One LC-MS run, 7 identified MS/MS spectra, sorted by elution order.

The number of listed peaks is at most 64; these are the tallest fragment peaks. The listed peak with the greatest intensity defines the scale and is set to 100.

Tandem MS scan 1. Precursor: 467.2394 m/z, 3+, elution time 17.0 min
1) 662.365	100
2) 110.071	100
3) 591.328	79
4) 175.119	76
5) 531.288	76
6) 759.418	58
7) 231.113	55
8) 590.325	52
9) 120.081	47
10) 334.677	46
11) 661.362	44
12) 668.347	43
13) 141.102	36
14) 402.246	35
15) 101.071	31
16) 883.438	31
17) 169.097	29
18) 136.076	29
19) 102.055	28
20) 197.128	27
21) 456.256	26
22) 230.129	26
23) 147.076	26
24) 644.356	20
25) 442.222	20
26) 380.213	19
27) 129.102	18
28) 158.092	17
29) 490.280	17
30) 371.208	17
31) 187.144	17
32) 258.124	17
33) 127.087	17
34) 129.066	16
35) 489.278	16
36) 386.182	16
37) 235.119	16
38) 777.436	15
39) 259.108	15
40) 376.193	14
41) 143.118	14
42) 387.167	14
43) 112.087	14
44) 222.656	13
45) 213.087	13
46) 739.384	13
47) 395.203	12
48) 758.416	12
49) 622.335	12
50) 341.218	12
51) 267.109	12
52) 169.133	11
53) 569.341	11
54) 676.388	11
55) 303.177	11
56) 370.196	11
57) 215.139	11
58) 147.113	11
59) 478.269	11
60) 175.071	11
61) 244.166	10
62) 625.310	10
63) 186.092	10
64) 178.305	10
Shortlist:
#1 QFQLGSAHEVQR (0.99)
Mass error: -2.9 ppm
Matched intensity: 40%
Backbone bonds with an ion: 7 of 11
Peak assignments:
1) 662.365	100 "none"
2) 110.071	100 "Imm-H"
3) 591.328	79 "none"
4) 175.119	76 "y1"
5) 531.288	76 "y4"
6) 759.418	58 "none"
7) 231.113	55 "none"
8) 590.325	52 "none"
9) 120.081	47 "Imm-F"
10) 334.677	46 "y5++"
11) 661.362	44 "none"
12) 668.347	43 "y5"
13) 141.102	36 "none"
14) 402.246	35 "y3"
15) 101.071	31 "a1"
16) 883.438	31 "y8"
17) 169.097	29 "none"
18) 136.076	29 "none"
19) 102.055	28 "Imm-E"
20) 197.128	27 "none"
21) 456.256	26 "none"
22) 230.129	26 "none"
23) 147.076	26 "none"
24) 644.356	20 "none"
25) 442.222	20 "y8++"
26) 380.213	19 "none"
27) 129.102	18 "none"
28) 158.092	17 "y1-NH3"
29) 490.280	17 "none"
30) 371.208	17 "none"
31) 187.144	17 "none"
32) 258.124	17 "b2-H2O"
33) 127.087	17 "none"
34) 129.066	16 "none"
35) 489.278	16 "none"
36) 386.182	16 "b3-H2O"
37) 235.119	16 "none"
38) 777.436	15 "none"
39) 259.108	15 "b2-NH3"
40) 376.193	14 "a3"
41) 143.118	14 "none"
42) 387.167	14 "b3-NH3"
43) 112.087	14 "Imm-R-NH3"
44) 222.656	13 "none"
45) 213.087	13 "none"
46) 739.384	13 "y6"
47) 395.203	12 "none"
48) 758.416	12 "none"
49) 622.335	12 "none"
50) 341.218	12 "none"
51) 267.109	12 "none"
52) 169.133	11 "none"
53) 569.341	11 "none"
54) 676.388	11 "none"
55) 303.177	11 "y2"
56) 370.196	11 "y6++"
57) 215.139	11 "none"
58) 147.113	11 "none"
59) 478.269	11 "none"
60) 175.071	11 "none"
61) 244.166	10 "none"
62) 625.310	10 "none"
63) 186.092	10 "none"
64) 178.305	10 "none"

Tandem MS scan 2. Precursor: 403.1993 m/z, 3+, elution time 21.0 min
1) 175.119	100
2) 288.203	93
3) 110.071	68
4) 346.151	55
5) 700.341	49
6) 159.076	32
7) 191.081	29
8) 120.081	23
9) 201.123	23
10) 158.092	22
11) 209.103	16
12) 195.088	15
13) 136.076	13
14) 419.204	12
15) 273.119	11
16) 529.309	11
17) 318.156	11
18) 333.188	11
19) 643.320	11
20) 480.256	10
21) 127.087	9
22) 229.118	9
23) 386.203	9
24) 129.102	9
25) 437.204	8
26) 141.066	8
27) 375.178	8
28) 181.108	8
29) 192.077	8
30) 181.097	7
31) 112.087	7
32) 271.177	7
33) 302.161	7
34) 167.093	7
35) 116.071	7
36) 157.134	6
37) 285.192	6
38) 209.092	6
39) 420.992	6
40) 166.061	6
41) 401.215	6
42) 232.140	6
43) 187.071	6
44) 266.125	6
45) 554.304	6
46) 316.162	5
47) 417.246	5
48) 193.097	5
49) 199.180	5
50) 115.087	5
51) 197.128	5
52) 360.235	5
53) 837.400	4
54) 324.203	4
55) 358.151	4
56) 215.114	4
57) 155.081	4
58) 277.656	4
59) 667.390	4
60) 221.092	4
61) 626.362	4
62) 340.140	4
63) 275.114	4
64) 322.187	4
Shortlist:
#1 DAIAHGYFTGR (0.99)
Mass error: -1.7 ppm
Matched intensity: 51%
Backbone bonds with an ion: 8 of 10
Peak assignments:
1) 175.119	100 "y1"
2) 288.203	93 "none"
3) 110.071	68 "Imm-H"
4) 346.151	55 "none"
5) 700.341	49 "y6"
6) 159.076	32 "a2"
7) 191.081	29 "none"
8) 120.081	23 "Imm-F"
9) 201.123	23 "none"
10) 158.092	22 "y1-NH3"
11) 209.103	16 "int(AH)"
12) 195.088	15 "int(HG)"
13) 136.076	13 "Imm-Y"
14) 419.204	12 "y7++"
15) 273.119	11 "none"
16) 529.309	11 "none"
17) 318.156	11 "none"
18) 333.188	11 "y3"
19) 643.320	11 "y5"
20) 480.256	10 "y4"
21) 127.087	9 "none"
22) 229.118	9 "none"
23) 386.203	9 "none"
24) 129.102	9 "none"
25) 437.204	8 "none"
26) 141.066	8 "none"
27) 375.178	8 "none"
28) 181.108	8 "int(AH-CO)"
29) 192.077	8 "none"
30) 181.097	7 "none"
31) 112.087	7 "Imm-R-NH3"
32) 271.177	7 "none"
33) 302.161	7 "none"
34) 167.093	7 "int(HG-CO)"
35) 116.071	7 "none"
36) 157.134	6 "none"
37) 285.192	6 "none"
38) 209.092	6 "none"
39) 420.992	6 "none"
40) 166.061	6 "none"
41) 401.215	6 "none"
42) 232.140	6 "y2"
43) 187.071	6 "b2"
44) 266.125	6 "int(AHG)"
45) 554.304	6 "none"
46) 316.162	5 "y3-NH3"
47) 417.246	5 "none"
48) 193.097	5 "int(GY-CO)"
49) 199.180	5 "none"
50) 115.087	5 "none"
51) 197.128	5 "none"
52) 360.235	5 "none"
53) 837.400	4 "y7"
54) 324.203	4 "none"
55) 358.151	4 "int(HGY)"
56) 215.114	4 "y2-NH3"
57) 155.081	4 "none"
58) 277.656	4 "none"
59) 667.390	4 "none"
60) 221.092	4 "int(GY)"
61) 626.362	4 "none"
62) 340.140	4 "none"
63) 275.114	4 "none"
64) 322.187	4 "int(IAH)"

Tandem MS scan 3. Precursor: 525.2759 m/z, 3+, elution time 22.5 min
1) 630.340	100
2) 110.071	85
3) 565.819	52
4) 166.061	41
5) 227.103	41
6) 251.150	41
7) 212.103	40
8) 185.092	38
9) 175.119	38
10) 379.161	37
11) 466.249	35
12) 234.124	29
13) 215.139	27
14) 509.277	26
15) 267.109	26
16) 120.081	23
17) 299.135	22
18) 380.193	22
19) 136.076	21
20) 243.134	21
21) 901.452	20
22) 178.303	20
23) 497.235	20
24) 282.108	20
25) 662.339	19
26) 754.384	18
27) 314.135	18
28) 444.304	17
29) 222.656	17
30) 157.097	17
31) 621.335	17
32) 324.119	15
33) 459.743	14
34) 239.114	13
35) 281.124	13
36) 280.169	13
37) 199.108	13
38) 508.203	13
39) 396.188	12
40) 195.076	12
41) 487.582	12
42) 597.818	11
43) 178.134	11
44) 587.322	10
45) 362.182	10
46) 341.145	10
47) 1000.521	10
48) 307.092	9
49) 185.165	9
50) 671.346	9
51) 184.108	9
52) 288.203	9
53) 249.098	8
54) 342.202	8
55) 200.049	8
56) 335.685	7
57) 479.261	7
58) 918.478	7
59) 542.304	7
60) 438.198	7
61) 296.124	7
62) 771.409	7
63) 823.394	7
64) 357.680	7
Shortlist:
#1 IHEIVFM[Oxidation]EDRIR (0.99)
Mass error: -1.5 ppm
Matched intensity: 40%
Backbone bonds with an ion: 7 of 11
Peak assignments:
1) 630.340	100 "y10-CH4SO++"
2) 110.071	85 "Imm-H"
3) 565.819	52 "y9-CH4SO++"
4) 166.061	41 "none"
5) 227.103	41 "none"
6) 251.150	41 "b2"
7) 212.103	40 "none"
8) 185.092	38 "none"
9) 175.119	38 "y1"
10) 379.161	37 "none"
11) 466.249	35 "none"
12) 234.124	29 "none"
13) 215.139	27 "none"
14) 509.277	26 "none"
15) 267.109	26 "none"
16) 120.081	23 "Imm-F"
17) 299.135	22 "none"
18) 380.193	22 "b3"
19) 136.076	21 "none"
20) 243.134	21 "none"
21) 901.452	20 "none"
22) 178.303	20 "none"
23) 497.235	20 "none"
24) 282.108	20 "none"
25) 662.339	19 "y10++"
26) 754.384	18 "none"
27) 314.135	18 "none"
28) 444.304	17 "y3"
29) 222.656	17 "y3++"
30) 157.097	17 "none"
31) 621.335	17 "none"
32) 324.119	15 "none"
33) 459.743	14 "none"
34) 239.114	13 "none"
35) 281.124	13 "none"
36) 280.169	13 "y4++"
37) 199.108	13 "none"
38) 508.203	13 "none"
39) 396.188	12 "none"
40) 195.076	12 "none"
41) 487.582	12 "y11+++"
42) 597.818	11 "y9++"
43) 178.134	11 "none"
44) 587.322	10 "none"
45) 362.182	10 "b3-H2O"
46) 341.145	10 "none"
47) 1000.521	10 "none"
48) 307.092	9 "none"
49) 185.165	9 "none"
50) 671.346	9 "y5-NH3"
51) 184.108	9 "none"
52) 288.203	9 "y2"
53) 249.098	8 "none"
54) 342.202	8 "int(EIV)"
55) 200.049	8 "none"
56) 335.685	7 "y5-H2O++"
57) 479.261	7 "int(HEIV)"
58) 918.478	7 "y7-CH4SO"
59) 542.304	7 "y4-NH3"
60) 438.198	7 "none"
61) 296.124	7 "none"
62) 771.409	7 "y6-CH4SO"
63) 823.394	7 "none"
64) 357.680	7 "none"

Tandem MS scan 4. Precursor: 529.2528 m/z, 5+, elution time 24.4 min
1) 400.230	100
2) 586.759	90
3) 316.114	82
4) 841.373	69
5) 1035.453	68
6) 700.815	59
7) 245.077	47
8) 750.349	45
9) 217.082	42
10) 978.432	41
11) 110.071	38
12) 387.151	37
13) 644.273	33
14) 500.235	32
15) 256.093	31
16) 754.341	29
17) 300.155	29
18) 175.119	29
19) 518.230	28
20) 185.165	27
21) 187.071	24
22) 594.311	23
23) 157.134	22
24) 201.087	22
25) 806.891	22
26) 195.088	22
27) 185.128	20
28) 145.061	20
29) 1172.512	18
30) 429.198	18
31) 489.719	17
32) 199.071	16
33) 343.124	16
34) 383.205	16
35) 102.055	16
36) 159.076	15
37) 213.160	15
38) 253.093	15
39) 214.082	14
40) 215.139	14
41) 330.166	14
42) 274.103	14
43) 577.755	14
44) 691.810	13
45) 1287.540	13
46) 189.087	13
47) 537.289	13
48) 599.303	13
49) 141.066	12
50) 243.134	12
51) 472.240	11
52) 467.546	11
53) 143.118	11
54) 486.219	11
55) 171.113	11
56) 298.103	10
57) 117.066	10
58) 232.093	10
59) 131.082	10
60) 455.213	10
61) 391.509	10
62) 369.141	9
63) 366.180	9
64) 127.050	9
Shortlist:
#1 LADEAVASGSELVLDHGHSC[Carbamidomethyl]GHPQR (0.99)
Mass error: -1.0 ppm
Matched intensity: 97%
Backbone bonds with an ion: 18 of 24
Peak assignments:
1) 400.230	100 "y3"
2) 586.759	90 "y10++"
3) 316.114	82 "int(ADE)"
4) 841.373	69 "y7"
5) 1035.453	68 "y9"
6) 700.815	59 "y12++"
7) 245.077	47 "int(DE)"
8) 750.349	45 "y13++"
9) 217.082	42 "int(SE)"
10) 978.432	41 "y8"
11) 110.071	38 "Imm-H"
12) 387.151	37 "int(ADEA)"
13) 644.273	33 "y11++"
14) 500.235	32 "b5"
15) 256.093	31 "int(GSE-H2O)"
16) 754.341	29 "y6"
17) 300.155	29 "b3"
18) 175.119	29 "y1"
19) 518.230	28 "y9++"
20) 185.165	27 "int(LV-CO)"
21) 187.071	24 "int(AD)"
22) 594.311	23 "y5"
23) 157.134	22 "a2"
24) 201.087	22 "int(EA)"
25) 806.891	22 "y14++"
26) 195.088	22 "int(HG)"
27) 185.128	20 "b2"
28) 145.061	20 "int(SG)"
29) 1172.512	18 "y10"
30) 429.198	18 "b4"
31) 489.719	17 "y8++"
32) 199.071	16 "int(SE-H2O)"
33) 343.124	16 "none"
34) 383.205	16 "y3-NH3"
35) 102.055	16 "Imm-E"
36) 159.076	15 "int(AS)"
37) 213.160	15 "int(LV)"
38) 253.093	15 "int(DH)"
39) 214.082	14 "int(SGS-H2O)"
40) 215.139	14 "int(EL-CO)"
41) 330.166	14 "int(SEL)"
42) 274.103	14 "int(GSE)"
43) 577.755	14 "y10-H2O++"
44) 691.810	13 "y12-H2O++"
45) 1287.540	13 "y11"
46) 189.087	13 "int(SE-CO)"
47) 537.289	13 "y4"
48) 599.303	13 "b6"
49) 141.066	12 "int(AS-H2O)"
50) 243.134	12 "int(EL)"
51) 472.240	11 "a5"
52) 467.546	11 "y12+++"
53) 143.118	11 "int(AV-CO)"
54) 486.219	11 "none"
55) 171.113	11 "int(AV)"
56) 298.103	10 "int(ADE-H2O)"
57) 117.066	10 "int(SG-CO)"
58) 232.093	10 "int(SGS)"
59) 131.082	10 "int(AS-CO)"
60) 455.213	10 "none"
61) 391.509	10 "y10+++"
62) 369.141	9 "none"
63) 366.180	9 "int(LDH)"
64) 127.050	9 "int(SG-H2O)"

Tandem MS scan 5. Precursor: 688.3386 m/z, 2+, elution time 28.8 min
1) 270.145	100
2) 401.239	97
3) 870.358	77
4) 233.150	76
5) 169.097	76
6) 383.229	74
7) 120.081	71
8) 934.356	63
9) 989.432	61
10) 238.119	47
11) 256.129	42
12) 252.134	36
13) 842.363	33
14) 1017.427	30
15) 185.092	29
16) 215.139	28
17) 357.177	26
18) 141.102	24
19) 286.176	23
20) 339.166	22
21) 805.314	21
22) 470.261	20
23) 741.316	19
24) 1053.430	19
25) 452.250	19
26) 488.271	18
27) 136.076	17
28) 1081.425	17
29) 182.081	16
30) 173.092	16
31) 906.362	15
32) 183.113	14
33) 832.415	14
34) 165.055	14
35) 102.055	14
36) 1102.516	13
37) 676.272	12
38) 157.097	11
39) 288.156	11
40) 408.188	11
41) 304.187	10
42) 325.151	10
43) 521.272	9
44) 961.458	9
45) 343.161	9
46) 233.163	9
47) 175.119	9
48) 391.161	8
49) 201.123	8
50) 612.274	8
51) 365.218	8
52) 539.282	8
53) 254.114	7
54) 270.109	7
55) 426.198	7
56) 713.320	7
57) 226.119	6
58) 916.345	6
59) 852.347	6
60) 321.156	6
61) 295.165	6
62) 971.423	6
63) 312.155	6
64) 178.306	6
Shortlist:
#1 VSDLEAQLESER (0.90)
Mass error: -0.0 ppm
Matched intensity: 8%
Backbone bonds with an ion: 3 of 11
Peak assignments:
1) 270.145	100 "none"
2) 401.239	97 "none"
3) 870.358	77 "none"
4) 233.150	76 "none"
5) 169.097	76 "b2-H2O"
6) 383.229	74 "none"
7) 120.081	71 "none"
8) 934.356	63 "none"
9) 989.432	61 "none"
10) 238.119	47 "none"
11) 256.129	42 "none"
12) 252.134	36 "none"
13) 842.363	33 "none"
14) 1017.427	30 "none"
15) 185.092	29 "none"
16) 215.139	28 "none"
17) 357.177	26 "none"
18) 141.102	24 "none"
19) 286.176	23 "none"
20) 339.166	22 "none"
21) 805.314	21 "none"
22) 470.261	20 "none"
23) 741.316	19 "none"
24) 1053.430	19 "none"
25) 452.250	19 "none"
26) 488.271	18 "none"
27) 136.076	17 "none"
28) 1081.425	17 "none"
29) 182.081	16 "none"
30) 173.092	16 "none"
31) 906.362	15 "none"
32) 183.113	14 "none"
33) 832.415	14 "y7"
34) 165.055	14 "none"
35) 102.055	14 "Imm-E"
36) 1102.516	13 "none"
37) 676.272	12 "none"
38) 157.097	11 "none"
39) 288.156	11 "none"
40) 408.188	11 "none"
41) 304.187	10 "none"
42) 325.151	10 "none"
43) 521.272	9 "none"
44) 961.458	9 "y8"
45) 343.161	9 "none"
46) 233.163	9 "none"
47) 175.119	9 "y1"
48) 391.161	8 "none"
49) 201.123	8 "none"
50) 612.274	8 "none"
51) 365.218	8 "none"
52) 539.282	8 "none"
53) 254.114	7 "none"
54) 270.109	7 "none"
55) 426.198	7 "none"
56) 713.320	7 "none"
57) 226.119	6 "none"
58) 916.345	6 "none"
59) 852.347	6 "none"
60) 321.156	6 "none"
61) 295.165	6 "none"
62) 971.423	6 "none"
63) 312.155	6 "none"
64) 178.306	6 "none"

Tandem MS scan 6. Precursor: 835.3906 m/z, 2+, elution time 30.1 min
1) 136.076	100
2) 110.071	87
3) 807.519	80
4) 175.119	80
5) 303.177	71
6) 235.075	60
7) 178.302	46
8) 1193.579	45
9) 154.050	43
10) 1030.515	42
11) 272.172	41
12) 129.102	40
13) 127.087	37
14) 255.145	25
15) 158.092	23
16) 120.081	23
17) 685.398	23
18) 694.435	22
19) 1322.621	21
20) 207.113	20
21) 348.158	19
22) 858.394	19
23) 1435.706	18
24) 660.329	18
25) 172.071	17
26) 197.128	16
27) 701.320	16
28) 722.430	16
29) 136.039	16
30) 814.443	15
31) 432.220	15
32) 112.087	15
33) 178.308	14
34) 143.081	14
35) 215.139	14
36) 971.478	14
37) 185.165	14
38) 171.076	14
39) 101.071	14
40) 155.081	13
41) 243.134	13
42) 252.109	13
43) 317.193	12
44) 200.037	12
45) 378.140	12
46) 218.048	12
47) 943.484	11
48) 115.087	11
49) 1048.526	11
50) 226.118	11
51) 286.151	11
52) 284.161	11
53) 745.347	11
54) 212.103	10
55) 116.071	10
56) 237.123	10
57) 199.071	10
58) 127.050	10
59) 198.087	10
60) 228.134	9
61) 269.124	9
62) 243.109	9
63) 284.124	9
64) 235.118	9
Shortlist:
#1 SM[Oxidation]LEYSEESVQVPR (0.99)
Mass error: +0.1 ppm
Matched intensity: 39%
Backbone bonds with an ion: 9 of 13
Peak assignments:
1) 136.076	100 "Imm-Y"
2) 110.071	87 "none"
3) 807.519	80 "none"
4) 175.119	80 "y1"
5) 303.177	71 "none"
6) 235.075	60 "b2"
7) 178.302	46 "none"
8) 1193.579	45 "y10"
9) 154.050	43 "none"
10) 1030.515	42 "y9"
11) 272.172	41 "y2"
12) 129.102	40 "none"
13) 127.087	37 "none"
14) 255.145	25 "y2-NH3"
15) 158.092	23 "y1-NH3"
16) 120.081	23 "none"
17) 685.398	23 "y6"
18) 694.435	22 "none"
19) 1322.621	21 "y11"
20) 207.113	20 "none"
21) 348.158	19 "b3"
22) 858.394	19 "none"
23) 1435.706	18 "y12"
24) 660.329	18 "none"
25) 172.071	17 "none"
26) 197.128	16 "none"
27) 701.320	16 "none"
28) 722.430	16 "none"
29) 136.039	16 "none"
30) 814.443	15 "y7"
31) 432.220	15 "none"
32) 112.087	15 "Imm-R-NH3"
33) 178.308	14 "none"
34) 143.081	14 "none"
35) 215.139	14 "none"
36) 971.478	14 "none"
37) 185.165	14 "none"
38) 171.076	14 "b2-CH4SO"
39) 101.071	14 "Imm-Q"
40) 155.081	13 "none"
41) 243.134	13 "none"
42) 252.109	13 "none"
43) 317.193	12 "none"
44) 200.037	12 "none"
45) 378.140	12 "none"
46) 218.048	12 "none"
47) 943.484	11 "y8"
48) 115.087	11 "none"
49) 1048.526	11 "none"
50) 226.118	11 "none"
51) 286.151	11 "none"
52) 284.161	11 "b3-CH4SO"
53) 745.347	11 "none"
54) 212.103	10 "none"
55) 116.071	10 "none"
56) 237.123	10 "none"
57) 199.071	10 "none"
58) 127.050	10 "none"
59) 198.087	10 "none"
60) 228.134	9 "none"
61) 269.124	9 "none"
62) 243.109	9 "none"
63) 284.124	9 "none"
64) 235.118	9 "none"

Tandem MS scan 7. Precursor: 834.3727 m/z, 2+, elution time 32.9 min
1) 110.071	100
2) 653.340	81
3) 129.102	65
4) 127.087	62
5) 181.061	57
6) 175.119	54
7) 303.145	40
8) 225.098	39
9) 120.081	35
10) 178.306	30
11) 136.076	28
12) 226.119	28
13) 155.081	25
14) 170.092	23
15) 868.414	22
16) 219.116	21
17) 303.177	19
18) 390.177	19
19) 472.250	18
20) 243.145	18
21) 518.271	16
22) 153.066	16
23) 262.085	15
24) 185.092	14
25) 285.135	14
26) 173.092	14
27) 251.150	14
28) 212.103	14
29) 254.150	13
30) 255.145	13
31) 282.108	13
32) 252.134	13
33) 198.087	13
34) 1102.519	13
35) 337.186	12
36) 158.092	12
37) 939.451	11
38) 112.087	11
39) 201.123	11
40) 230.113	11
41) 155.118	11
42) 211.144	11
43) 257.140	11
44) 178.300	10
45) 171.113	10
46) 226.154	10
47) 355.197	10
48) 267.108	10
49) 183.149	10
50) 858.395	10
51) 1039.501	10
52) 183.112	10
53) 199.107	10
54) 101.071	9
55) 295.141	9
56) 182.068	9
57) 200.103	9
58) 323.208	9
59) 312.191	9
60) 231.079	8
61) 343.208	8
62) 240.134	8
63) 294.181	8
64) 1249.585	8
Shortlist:
#1 M[Oxidation]VGDFYAPSPDEAPR (0.99)
Mass error: +0.7 ppm
Matched intensity: 21%
Backbone bonds with an ion: 7 of 14
Peak assignments:
1) 110.071	100 "none"
2) 653.340	81 "none"
3) 129.102	65 "none"
4) 127.087	62 "none"
5) 181.061	57 "none"
6) 175.119	54 "y1"
7) 303.145	40 "none"
8) 225.098	39 "none"
9) 120.081	35 "Imm-F"
10) 178.306	30 "none"
11) 136.076	28 "Imm-Y"
12) 226.119	28 "none"
13) 155.081	25 "none"
14) 170.092	23 "none"
15) 868.414	22 "y8"
16) 219.116	21 "a2"
17) 303.177	19 "none"
18) 390.177	19 "none"
19) 472.250	18 "y4"
20) 243.145	18 "none"
21) 518.271	16 "none"
22) 153.066	16 "none"
23) 262.085	15 "none"
24) 185.092	14 "none"
25) 285.135	14 "none"
26) 173.092	14 "none"
27) 251.150	14 "none"
28) 212.103	14 "none"
29) 254.150	13 "none"
30) 255.145	13 "y2-NH3"
31) 282.108	13 "none"
32) 252.134	13 "none"
33) 198.087	13 "none"
34) 1102.519	13 "y10"
35) 337.186	12 "none"
36) 158.092	12 "y1-NH3"
37) 939.451	11 "y9"
38) 112.087	11 "Imm-R-NH3"
39) 201.123	11 "none"
40) 230.113	11 "none"
41) 155.118	11 "none"
42) 211.144	11 "none"
43) 257.140	11 "none"
44) 178.300	10 "none"
45) 171.113	10 "none"
46) 226.154	10 "none"
47) 355.197	10 "none"
48) 267.108	10 "none"
49) 183.149	10 "none"
50) 858.395	10 "none"
51) 1039.501	10 "none"
52) 183.112	10 "b2-CH4SO"
53) 199.107	10 "none"
54) 101.071	9 "none"
55) 295.141	9 "none"
56) 182.068	9 "none"
57) 200.103	9 "none"
58) 323.208	9 "none"
59) 312.191	9 "none"
60) 231.079	8 "none"
61) 343.208	8 "y3"
62) 240.134	8 "b3-CH4SO"
63) 294.181	8 "none"
64) 1249.585	8 "y11"

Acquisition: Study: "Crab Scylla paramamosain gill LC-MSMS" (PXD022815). Sample origin: Scylla paramamosain. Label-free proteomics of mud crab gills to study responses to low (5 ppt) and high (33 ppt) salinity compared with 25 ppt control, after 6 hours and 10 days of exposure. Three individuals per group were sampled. Gill proteins extracted with 8 M urea and sonication, cleaned up, separated by SDS-PAGE in five fractions, in-gel trypsin digestion, fractions pooled; C18 nanoLC with 194 min gradient on Orbitrap Fusion Lumos, DDA HCD; MaxQuant LFQ. Protein cleavage by trypsin. Acquisition details: instrument Orbitrap Fusion Lumos, fragmentation HCD.